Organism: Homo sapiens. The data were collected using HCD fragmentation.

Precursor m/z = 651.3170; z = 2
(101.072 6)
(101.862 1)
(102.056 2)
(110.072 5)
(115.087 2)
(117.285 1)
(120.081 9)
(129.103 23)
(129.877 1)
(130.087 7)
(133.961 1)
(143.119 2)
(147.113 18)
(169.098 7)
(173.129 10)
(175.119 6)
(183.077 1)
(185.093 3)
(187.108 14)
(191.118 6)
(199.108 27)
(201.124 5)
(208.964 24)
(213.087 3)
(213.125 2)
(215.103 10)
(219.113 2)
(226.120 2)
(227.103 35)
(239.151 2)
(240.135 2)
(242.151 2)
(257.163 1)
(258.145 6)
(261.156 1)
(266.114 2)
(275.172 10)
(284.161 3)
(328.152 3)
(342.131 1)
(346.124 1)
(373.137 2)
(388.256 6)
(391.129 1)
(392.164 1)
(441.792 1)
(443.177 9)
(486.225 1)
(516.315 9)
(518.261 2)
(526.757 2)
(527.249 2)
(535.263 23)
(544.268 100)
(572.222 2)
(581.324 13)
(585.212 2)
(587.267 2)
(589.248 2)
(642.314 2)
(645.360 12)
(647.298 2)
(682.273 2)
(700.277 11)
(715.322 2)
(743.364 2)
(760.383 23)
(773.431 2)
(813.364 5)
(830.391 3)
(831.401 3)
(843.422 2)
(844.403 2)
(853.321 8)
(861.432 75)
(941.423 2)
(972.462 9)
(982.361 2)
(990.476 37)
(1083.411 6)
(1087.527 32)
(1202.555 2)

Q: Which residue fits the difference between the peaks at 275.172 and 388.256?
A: Gap: 113.084 | Match: leucine or isoleucine (L/I) | Residue mass: 113.084

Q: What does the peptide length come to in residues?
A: 11 residues long.

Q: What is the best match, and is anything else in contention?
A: VDPETDEQLQK
How sure: secure, 99%

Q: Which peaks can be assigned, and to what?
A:
544.268  y9(2+)
861.432  y7
990.476  y8
227.103  internal-PE
1087.527  y9
199.108  internal-PE-28
535.263  y9-18(2+)
129.103  y1-18
760.383  y6
147.113  y1
187.108  a2
645.360  y5
700.277  internal-PETDEQ
215.103  b2
275.172  y2
516.315  y4
443.177  internal-DPET
972.462  y8-18
130.087  y1-17
388.256  y3
258.145  y2-17
101.072  immonium Q
284.161  a3
328.152  internal-PET
185.093  internal-DP-28
213.087  internal-DP
102.056  immonium E
242.151  internal-QL
844.403  y7-17
843.422  y7-18
642.314  p-18(2+)
1202.555  y10
572.222  internal-PETDE
743.364  y6-17
373.137  internal-DEQ
346.124  internal-ETD
342.131  internal-DPE
257.163  y2-18

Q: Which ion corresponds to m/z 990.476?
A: Identity of m/z 990.476: y8 - the last 8 residues (ETDEQLQK), charge 1+.

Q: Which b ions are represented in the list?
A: b2.

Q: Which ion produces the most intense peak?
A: m/z 544.268 is labelled y9(2+), which refers to the last 9 residues (PETDEQLQK), charge 2+.

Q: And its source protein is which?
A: Na(+)/H(+) exchange regulatory cofactor NHE-RF1 (NHERF1, O14745), residues 91 to 101.